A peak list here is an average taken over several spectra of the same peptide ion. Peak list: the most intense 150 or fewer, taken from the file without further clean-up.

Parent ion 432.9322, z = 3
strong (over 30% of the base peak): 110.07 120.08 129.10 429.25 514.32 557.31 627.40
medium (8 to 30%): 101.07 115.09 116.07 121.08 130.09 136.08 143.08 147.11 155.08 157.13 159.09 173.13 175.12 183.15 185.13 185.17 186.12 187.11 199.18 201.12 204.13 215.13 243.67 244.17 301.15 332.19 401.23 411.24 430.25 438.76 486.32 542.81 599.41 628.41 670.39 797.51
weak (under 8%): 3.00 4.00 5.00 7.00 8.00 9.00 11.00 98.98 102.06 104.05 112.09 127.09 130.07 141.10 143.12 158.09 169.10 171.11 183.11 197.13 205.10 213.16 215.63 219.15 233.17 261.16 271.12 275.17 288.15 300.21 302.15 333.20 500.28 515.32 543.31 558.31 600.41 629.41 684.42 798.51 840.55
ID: MRIILLGAPGAGK
Confidence: confident
Molecular formula: C58H105N17O14S
Protein match: Adenylate kinase (adk, P69441)
Protein positions: 1-13
Protein's organism: Escherichia coli
Peak labels: 429.25 = y(5) | 627.40 = b(5) | 129.10 = y(1)-H2O | 557.31 = y(7) | 514.32 = b(4) | 215.13 = y(5)++ | 204.13 = y(2) | 147.11 = y(1) | 797.51 = b(7) | 201.12 = b(3)++ | 599.41 = a(5) | 628.41 = b(5) 13C | 332.19 = y(4) | 430.25 = y(5) 13C | 130.09 = y(1)-NH3 | 186.12 = y(2)-H2O | 401.23 = b(3) | 187.11 = y(2)-NH3 | 670.39 = y(8) | 486.32 = a(4) | 558.31 = y(7) 13C | 275.17 = y(3) | 515.32 = b(4) 13C | 104.05 = immonium M | 798.51 = b(7) 13C | 600.41 = a(5) 13C | 500.28 = y(6) | 288.15 = b(2) | 215.63 = y(5)++ 13C | 333.20 = y(4) 13C | 112.09 = immonium R-NH3 | 629.41 = b(5) 13C2 | 271.12 = b(2)-NH3

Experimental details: The sample was taken from Escherichia coli. Precursors were fragmented using HCD.